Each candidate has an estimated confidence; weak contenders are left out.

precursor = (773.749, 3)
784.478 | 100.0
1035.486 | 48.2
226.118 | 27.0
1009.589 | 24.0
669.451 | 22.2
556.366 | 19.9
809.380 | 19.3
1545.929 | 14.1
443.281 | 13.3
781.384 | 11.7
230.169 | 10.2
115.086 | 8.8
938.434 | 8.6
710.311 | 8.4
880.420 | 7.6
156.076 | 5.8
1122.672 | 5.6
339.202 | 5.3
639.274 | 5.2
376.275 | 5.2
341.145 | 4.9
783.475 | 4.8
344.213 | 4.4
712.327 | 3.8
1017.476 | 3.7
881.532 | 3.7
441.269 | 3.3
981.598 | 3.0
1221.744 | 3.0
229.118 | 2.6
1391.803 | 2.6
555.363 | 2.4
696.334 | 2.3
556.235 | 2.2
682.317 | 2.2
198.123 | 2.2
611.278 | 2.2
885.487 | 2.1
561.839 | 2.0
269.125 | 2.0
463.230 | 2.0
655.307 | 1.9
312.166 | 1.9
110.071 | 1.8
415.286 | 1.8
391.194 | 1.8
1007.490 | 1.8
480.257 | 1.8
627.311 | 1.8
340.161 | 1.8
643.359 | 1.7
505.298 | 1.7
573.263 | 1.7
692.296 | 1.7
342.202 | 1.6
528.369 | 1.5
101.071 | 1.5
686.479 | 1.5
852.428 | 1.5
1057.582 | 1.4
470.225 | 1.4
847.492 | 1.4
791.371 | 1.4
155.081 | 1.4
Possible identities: unknown
Measured neutral mass: 2318.225 Da

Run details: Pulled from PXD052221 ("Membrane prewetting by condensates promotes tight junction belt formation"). Source species: Canis lupus familiaris. Experimental condition: strain: MDCK-II. Protease for the digest: trypsin. Instrument for these spectra: Orbitrap Fusion Lumos.